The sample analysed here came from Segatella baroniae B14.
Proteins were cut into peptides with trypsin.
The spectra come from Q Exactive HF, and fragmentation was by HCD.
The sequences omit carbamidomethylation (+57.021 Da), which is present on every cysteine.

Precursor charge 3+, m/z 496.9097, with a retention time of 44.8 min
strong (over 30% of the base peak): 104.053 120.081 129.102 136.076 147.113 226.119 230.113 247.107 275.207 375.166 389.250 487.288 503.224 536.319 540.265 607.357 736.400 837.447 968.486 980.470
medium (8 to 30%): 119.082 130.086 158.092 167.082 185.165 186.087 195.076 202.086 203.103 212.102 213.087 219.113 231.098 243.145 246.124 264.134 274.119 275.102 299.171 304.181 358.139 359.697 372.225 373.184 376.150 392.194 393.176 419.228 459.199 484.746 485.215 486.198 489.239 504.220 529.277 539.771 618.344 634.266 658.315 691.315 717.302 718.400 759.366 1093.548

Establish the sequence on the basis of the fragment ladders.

The 3+ precursor ion, m/z 496.9097, has neutral mass 1487.707 Da.

y series, C-terminal residue first, counted from water plus a proton (19.018):
y1 147.113: +128.095 = K
y2 275.207: +128.094 = K
y3 389.250: +114.043 = N
y4 536.319: +147.069 = F
y5 607.357: +71.038 = A
y6 736.400: +129.043 = E
y7 837.447: +101.047 = T
y8 968.486: +131.039 = M
Remainder from the last y ion to MH+: 520.23 = a gap, left open

Partial sequence: [520.23]MTEAFNKK.

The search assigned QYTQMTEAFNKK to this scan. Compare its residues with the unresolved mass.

520.23 Da is QYTQ, whose residues add up to 520.228.
Peptide mass: 1487.708 Da (calculated).

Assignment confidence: confident
Assigned peaks: {"104.053": "Imm-M", "120.081": "Imm-F", "129.102": "y1-H2O", "130.086": "y1-NH3", "136.076": "Imm-Y", "147.113": "y1", "203.103": "int. TE-CO", "212.102": "int. TQ-H2O", "213.087": "int. TE-H2O", "219.113": "int. AF", "230.113": "int. TQ", "231.098": "int. TE", "243.145": "int. NK", "264.134": "a2", "274.119": "b2-H2O", "275.102": "b2-NH3", "275.207": "y2", "304.181": "y5++", "359.697": "y6-H2O++", "372.225": "y3-NH3", "375.166": "b3-H2O", "376.150": "b3-NH3", "389.250": "y3", "393.176": "b3", "419.228": "y7++", "484.746": "y8++", "503.224": "b4-H2O", "536.319": "y4", "539.771": "y9-H2O++", "540.265": "y9-NH3++", "607.357": "y5", "634.266": "b5-H2O", "736.400": "y6", "837.447": "y7", "968.486": "y8"}